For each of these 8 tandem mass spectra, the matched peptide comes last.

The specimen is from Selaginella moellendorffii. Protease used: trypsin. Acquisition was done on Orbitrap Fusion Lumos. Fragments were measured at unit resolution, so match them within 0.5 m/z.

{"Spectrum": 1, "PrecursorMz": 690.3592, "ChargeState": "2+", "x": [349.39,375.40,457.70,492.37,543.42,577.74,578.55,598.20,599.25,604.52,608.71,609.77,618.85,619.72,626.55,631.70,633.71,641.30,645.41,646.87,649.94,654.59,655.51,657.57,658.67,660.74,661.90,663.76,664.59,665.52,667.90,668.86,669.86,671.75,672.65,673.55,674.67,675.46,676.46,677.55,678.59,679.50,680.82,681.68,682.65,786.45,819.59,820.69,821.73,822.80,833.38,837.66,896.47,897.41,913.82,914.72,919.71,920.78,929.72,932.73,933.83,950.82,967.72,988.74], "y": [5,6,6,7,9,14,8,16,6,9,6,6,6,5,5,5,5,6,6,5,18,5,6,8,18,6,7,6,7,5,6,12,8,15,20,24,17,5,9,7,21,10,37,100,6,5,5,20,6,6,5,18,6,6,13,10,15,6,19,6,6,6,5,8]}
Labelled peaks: {"y3+": 375.40, "b5-NH3+": 543.42, "y10++": 598.20, "y6-H2O+": 655.51, "y6+": 673.55, "p-H2O++": 681.68, "y7+": 820.69, "y7+ iso1": 821.73, "y8+": 919.71, "y8+ iso1": 920.78, "b9-NH3+": 988.74}
Match: QGFQVM(ox)ANIISR
Probability correct: 98%
Other candidates: n/a
Explained intensity: 31%; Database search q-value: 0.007; Precursor neutral mass: 1378.704 Da

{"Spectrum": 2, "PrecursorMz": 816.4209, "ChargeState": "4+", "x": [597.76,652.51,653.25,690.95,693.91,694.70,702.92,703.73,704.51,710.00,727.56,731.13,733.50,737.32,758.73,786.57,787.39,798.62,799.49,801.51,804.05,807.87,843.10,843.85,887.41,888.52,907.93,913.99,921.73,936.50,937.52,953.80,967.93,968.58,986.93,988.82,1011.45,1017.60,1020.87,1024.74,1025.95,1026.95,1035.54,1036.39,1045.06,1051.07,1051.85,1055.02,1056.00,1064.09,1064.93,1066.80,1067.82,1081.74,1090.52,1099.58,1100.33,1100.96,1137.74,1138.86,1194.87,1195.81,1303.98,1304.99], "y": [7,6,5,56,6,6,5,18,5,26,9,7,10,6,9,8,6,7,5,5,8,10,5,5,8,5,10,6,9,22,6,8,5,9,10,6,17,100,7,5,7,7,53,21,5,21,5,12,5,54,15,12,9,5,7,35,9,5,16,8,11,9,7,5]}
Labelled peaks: {"y22+++": 733.50, "b23+++": 807.87, "y17++": 907.93, "y19++": 986.93, "y20++": 1035.54, "b9+": 1066.80, "b9+ iso1": 1067.82, "b10+": 1137.74, "b10+ iso1": 1138.86, "b11+": 1194.87, "b11+ iso1": 1195.81}
Match: ITFYGHSFIAGPTGEIVAEADDKNEAVLVAK
Probability correct: 90%
Other candidates: n/a
Explained intensity: 19%; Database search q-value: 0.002; Precursor neutral mass: 3261.654 Da

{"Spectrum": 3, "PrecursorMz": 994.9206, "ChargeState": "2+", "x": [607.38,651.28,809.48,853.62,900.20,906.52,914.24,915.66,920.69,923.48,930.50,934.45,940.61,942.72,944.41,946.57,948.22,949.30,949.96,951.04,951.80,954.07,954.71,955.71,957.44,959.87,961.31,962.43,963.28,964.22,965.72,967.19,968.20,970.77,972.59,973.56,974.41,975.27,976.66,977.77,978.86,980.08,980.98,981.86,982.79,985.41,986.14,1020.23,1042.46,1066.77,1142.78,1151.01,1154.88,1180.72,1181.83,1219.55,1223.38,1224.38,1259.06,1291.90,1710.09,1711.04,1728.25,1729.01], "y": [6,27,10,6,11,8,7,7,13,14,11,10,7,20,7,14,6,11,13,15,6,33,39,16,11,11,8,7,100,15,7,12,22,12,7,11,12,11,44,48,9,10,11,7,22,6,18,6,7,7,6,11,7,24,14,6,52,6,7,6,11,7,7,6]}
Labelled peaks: {"y5+": 607.38, "b6+ or y7+": 809.48, "y8-NH3+": 906.52, "y8+": 923.48, "y15++": 930.50, "b7-H2O+": 977.77, "b7-H2O+ iso1": 978.86, "p-H2O++": 986.14, "b8+": 1066.77, "b9+ or y10+": 1180.72}
Match: EKLM(ox)YQWANSDDDDSR
Probability correct: 90%
Other candidates: n/a
Explained intensity: 17%; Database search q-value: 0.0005; Precursor neutral mass: 1987.827 Da

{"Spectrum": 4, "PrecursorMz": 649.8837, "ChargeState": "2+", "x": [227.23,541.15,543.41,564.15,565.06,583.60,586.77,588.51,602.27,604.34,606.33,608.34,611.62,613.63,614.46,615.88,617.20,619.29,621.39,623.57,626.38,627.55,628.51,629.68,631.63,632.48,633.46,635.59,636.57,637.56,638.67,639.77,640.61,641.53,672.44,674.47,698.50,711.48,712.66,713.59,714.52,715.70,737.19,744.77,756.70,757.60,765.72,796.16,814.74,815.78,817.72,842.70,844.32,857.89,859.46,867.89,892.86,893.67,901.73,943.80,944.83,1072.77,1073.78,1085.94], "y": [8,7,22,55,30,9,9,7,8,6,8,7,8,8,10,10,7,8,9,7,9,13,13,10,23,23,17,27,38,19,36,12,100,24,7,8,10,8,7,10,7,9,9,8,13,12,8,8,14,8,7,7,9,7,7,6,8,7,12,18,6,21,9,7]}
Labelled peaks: {"b2+": 227.23, "y5+": 543.41, "p-H2O++": 640.61, "b7+": 756.70, "y8+": 814.74, "y8+ iso1": 815.78, "y9+": 943.80, "y9+ iso1": 944.83, "y10+": 1072.77, "y10+ iso1": 1073.78}
Match: ILEEGTLPSIVK
Probability correct: 90%
Other candidates: n/a
Explained intensity: 25%; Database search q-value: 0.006; Precursor neutral mass: 1297.753 Da

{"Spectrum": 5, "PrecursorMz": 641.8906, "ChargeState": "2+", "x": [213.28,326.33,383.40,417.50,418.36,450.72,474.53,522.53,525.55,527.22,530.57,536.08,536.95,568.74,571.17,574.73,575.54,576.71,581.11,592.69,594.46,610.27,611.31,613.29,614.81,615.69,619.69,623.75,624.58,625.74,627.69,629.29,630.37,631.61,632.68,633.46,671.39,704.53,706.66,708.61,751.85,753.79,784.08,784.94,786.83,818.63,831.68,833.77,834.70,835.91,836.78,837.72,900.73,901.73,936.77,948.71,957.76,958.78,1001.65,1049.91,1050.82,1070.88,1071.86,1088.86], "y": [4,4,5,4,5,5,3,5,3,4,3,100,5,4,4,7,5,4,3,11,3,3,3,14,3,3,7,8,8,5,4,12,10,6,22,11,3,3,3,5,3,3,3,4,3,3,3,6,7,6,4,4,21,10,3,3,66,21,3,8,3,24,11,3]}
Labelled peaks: {"b2+": 213.28, "b3+": 326.33, "b4+": 383.40, "y4+": 418.36, "y11++": 536.08, "y12++": 592.69, "b6+": 594.46, "y9+": 900.73, "y9+ iso1": 901.73, "b10+": 936.77, "y10+": 957.76, "y10+ iso1": 958.78, "b11+": 1049.91, "b11+ iso1": 1050.82, "y11+": 1070.88, "y11+ iso1": 1071.86}
Match: VLIGPNSALALSK
Probability correct: 99%
Other candidates: n/a
Explained intensity: 55%; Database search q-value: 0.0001; Precursor neutral mass: 1281.767 Da

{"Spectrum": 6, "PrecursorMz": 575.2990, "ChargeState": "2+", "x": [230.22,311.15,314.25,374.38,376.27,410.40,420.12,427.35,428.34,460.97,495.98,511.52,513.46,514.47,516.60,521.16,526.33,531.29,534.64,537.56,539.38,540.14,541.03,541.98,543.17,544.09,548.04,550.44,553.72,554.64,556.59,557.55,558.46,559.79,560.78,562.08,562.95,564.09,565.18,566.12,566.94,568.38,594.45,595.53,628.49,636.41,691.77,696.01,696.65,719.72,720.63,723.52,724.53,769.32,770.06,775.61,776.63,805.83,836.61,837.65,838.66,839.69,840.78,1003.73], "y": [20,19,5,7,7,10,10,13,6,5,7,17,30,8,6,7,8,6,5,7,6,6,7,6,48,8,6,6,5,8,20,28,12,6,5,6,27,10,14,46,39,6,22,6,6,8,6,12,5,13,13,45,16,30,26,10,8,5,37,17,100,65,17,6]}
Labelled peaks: {"b4+": 314.25, "y3+": 374.38, "b5+": 427.35, "y9++": 511.52, "y4+": 537.56, "b6-NH3+": 539.38, "p-H2O++": 566.12, "y5+": 594.45, "y6+": 723.52, "y6+ iso1": 724.53, "y7+": 836.61, "y7+ iso1": 837.65}
Match: GAGQIEGYNIK
Probability correct: 99%
Other candidates: n/a
Explained intensity: 24%; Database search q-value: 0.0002; Precursor neutral mass: 1148.583 Da

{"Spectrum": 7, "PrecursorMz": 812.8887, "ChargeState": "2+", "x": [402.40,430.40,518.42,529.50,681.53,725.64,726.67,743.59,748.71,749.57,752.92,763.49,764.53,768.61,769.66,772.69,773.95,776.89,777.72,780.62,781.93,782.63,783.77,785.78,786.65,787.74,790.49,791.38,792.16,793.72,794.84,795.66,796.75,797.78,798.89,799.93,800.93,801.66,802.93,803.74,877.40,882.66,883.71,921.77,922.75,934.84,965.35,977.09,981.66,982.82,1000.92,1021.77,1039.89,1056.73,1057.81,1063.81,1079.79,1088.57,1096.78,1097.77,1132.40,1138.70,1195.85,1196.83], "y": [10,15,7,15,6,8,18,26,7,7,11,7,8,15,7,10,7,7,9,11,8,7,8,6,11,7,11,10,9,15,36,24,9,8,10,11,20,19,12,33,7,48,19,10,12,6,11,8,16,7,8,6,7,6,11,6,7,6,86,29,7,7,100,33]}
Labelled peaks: {"a4+": 402.40, "b4+": 430.40, "y4+": 518.42, "b5+": 529.50, "y5+": 681.53, "b7-H2O+": 725.64, "b7+": 743.59, "y6+": 768.61, "y6+ iso1": 769.66, "p-H2O++": 803.74, "y7+": 882.66, "y7+ iso1": 883.71, "y8+": 981.66, "y8+ iso1": 982.82, "y9+": 1096.78, "y9+ iso1": 1097.77, "y10+": 1195.85, "y10+ iso1": 1196.83}
Match: DSNIVDVNSYEELK
Probability correct: 99%
Other candidates: n/a
Explained intensity: 51%; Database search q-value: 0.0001; Precursor neutral mass: 1623.763 Da

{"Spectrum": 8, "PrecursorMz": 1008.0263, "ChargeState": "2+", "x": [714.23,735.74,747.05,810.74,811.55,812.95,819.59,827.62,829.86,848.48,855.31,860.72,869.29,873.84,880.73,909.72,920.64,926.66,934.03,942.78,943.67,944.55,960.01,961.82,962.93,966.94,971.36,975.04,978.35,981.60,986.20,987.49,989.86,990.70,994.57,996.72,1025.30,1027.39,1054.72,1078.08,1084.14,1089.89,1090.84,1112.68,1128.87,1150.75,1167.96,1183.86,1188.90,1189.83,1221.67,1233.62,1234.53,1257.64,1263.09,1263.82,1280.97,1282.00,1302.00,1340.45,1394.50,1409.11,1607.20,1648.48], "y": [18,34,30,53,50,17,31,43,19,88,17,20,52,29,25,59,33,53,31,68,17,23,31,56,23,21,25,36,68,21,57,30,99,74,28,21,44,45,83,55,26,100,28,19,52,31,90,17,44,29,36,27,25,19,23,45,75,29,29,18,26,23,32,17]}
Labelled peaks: {"y6+": 735.74, "b7+": 827.62, "y7+": 848.48, "b8+": 926.66, "y8+": 961.82, "y8+ iso1": 962.93, "b9+": 1054.72, "y9+": 1089.89, "y9+ iso1": 1090.84, "b10+": 1167.96, "y10+": 1188.90, "y10+ iso1": 1189.83, "b11+": 1280.97, "b11+ iso1": 1282.00, "y11+": 1302.00, "b12+": 1409.11}
Match: LNNQDEIVQLLQNDVFL
Probability correct: 90%
Other candidates: n/a
Explained intensity: 33%; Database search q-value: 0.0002; Precursor neutral mass: 2014.038 Da